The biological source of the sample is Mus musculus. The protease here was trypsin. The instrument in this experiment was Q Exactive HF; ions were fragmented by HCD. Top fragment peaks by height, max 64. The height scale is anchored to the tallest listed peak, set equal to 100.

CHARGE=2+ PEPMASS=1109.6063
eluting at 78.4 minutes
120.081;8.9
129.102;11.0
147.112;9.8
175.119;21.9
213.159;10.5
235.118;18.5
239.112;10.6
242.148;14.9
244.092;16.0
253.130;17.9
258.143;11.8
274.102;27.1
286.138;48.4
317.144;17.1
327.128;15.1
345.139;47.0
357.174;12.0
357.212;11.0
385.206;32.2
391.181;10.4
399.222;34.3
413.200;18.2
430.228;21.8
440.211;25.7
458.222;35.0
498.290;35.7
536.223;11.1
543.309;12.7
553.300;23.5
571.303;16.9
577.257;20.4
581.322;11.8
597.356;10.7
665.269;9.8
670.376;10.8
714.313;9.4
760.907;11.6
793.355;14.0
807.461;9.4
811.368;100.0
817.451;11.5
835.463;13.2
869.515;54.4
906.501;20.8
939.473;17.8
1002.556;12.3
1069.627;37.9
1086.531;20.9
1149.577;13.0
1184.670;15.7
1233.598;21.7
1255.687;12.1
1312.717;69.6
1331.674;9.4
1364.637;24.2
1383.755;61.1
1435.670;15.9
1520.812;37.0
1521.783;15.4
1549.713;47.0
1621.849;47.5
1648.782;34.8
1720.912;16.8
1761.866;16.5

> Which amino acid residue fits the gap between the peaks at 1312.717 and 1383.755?
Gap 71.038: alanine (A), residue mass 71.037.

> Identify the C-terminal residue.
Arginine, written R.

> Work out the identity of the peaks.
y1	175.119
internal-VL	213.159
internal-TH	239.112
internal-GAD	244.092
a3	258.143
b3	286.138
a4	357.212
b4	385.206
internal-DAVL	399.222
internal-DSLP	413.200
b5	498.290
b6	597.356
y15++	760.907
b8-H2O	817.451
b8	835.463
y8	869.515
b9	906.501
y20++	1002.556
y10	1069.627
b12	1149.577
y11	1184.670
y12	1255.687
y13	1312.717
b14-H2O	1331.674
y14	1383.755
y15	1520.812
y16	1621.849
y17	1720.912

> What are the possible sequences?
1. VDAVLVTHAGADSLPGLNSLLR (prob. 99%)
Probably mixed in: TDGALLVNAMFFKPHWDEK [z=2] - y1 147.112, b3 274.102, b4 345.139, y3 391.181, b5 458.222, b6 571.303, y4 577.257, b7 670.376, y5 714.313, y6 811.368, y8 1086.531, y9 1233.598, y10 1364.637, y11 1435.670, y12 1549.713, y13 1648.782, y14 1761.866